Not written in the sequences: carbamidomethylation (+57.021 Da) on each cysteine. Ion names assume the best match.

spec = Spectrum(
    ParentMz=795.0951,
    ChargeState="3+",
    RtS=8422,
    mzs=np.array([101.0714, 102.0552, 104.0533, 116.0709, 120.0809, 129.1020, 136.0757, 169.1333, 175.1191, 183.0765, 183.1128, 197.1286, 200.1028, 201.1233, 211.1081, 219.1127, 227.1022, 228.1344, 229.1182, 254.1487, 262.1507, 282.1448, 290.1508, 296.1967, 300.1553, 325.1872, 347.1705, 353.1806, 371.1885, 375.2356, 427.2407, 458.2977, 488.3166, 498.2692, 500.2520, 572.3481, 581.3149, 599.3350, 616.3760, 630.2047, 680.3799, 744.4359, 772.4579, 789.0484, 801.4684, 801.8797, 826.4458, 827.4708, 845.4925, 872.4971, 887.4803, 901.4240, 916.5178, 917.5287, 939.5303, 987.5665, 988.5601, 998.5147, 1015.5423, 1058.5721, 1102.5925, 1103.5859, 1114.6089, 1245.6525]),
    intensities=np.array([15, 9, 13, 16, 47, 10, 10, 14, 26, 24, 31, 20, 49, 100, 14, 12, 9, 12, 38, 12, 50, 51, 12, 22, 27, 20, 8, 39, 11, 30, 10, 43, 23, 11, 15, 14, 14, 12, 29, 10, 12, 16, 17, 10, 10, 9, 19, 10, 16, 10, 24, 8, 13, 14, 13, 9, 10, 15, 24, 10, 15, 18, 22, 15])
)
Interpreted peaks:
y4 458.2977
y7 772.4579
y8 887.4803
y9 1015.5423
y10 1114.6089
y11 1245.6525
b2 200.1028
y1-H2O 129.1020
y9-NH3 998.5147
b2-NH3 183.0765
int(PVV) 296.1967
int(QPV) 325.1872
int(PVVM) 427.2407
Q immonium 101.0714
M immonium 104.0533
Candidate: AQPVVMATVQLMVQDSLNPTLK (probable)
Modifications: none
Formula: C104H179N27O32S2
Observed mass: 2382.263 Da
Order taken from the database: A1-Q2, P3-L11, S16-N18, P19-K22

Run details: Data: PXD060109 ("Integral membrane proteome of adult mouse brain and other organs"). The sample is from Mus musculus. Sample conditions: genotype: wild type; material: heart; extract: integral membrane fraction (carbonate-extracted); time: adult. Proteolysis: trypsin.